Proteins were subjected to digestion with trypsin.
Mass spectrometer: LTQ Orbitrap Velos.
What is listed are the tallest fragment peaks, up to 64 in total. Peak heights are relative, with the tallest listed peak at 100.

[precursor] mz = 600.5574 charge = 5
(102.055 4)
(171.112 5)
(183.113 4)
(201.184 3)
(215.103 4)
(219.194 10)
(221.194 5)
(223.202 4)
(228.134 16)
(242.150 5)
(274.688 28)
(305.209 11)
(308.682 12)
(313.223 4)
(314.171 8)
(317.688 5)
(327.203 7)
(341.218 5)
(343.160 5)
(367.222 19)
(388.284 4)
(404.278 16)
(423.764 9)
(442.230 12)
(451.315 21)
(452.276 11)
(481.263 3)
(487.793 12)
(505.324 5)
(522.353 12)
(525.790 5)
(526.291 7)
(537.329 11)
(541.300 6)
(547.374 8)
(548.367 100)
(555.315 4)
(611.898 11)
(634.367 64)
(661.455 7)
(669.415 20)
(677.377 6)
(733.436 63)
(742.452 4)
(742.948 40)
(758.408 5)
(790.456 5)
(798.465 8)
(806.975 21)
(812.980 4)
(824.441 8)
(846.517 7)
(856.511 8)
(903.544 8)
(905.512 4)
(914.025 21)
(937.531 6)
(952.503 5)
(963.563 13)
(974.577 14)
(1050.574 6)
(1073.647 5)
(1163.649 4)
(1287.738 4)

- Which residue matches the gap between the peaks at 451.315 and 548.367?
  Spacing 97.052 -> proline (P), residue mass 97.053.

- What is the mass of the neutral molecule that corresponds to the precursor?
  Multiplying (m/z − 1.00728) by 5 gives a neutral mass of 2997.751 Da.

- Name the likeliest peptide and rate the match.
  (itraq8)-VTQ(deam)VIGAVVDVQFDEK(itraq8)LPK(itraq8)
Estimated confidence: confident

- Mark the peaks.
  y1 = 451.315 | y2 = 548.367 | y2++ = 274.688 | y3 = 661.455 | y4++ = 547.374 | y5++ = 611.898 | y6++ = 669.415 | y7++ = 742.948 | y8++ = 806.975 | y9++ = 856.511 | y10++ = 914.025 | y11++ = 963.563 | b1 = 404.278 | b2 = 505.324 | b3 = 634.367 | b4 = 733.436 | b5 = 846.517 | b6 = 903.544 | b7 = 974.577 | b8 = 1073.647 | b10 = 1287.738 | y8-NH3++ = 798.465 | y10-NH3++ = 905.512 | int(IG) = 171.112 | int(VD) = 215.103 | int(VQ) = 228.134 | int(IGA) = 242.150 | int(VVD) = 314.171 | int(GAVV) = 327.203 | int(VIGA) = 341.218 | int(DVQ) = 343.160 | int(VDVQ) = 442.230 | int(DEK(itraq8)) = 677.377 | int(DEK(itraq8)L) = 790.456 | int(FDEK(itraq8)) = 824.441 | imm. E = 102.055 | intact tag = 305.209

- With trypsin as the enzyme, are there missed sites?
  1; cleavage was missed after K16.

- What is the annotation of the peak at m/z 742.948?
  m/z 742.948, ion y7++, the last 7 residues (FDEKLPK), charge 2+.

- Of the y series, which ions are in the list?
  y1, y2, y3, y4, y5, y6, y7, y8, y9, y10 and y11.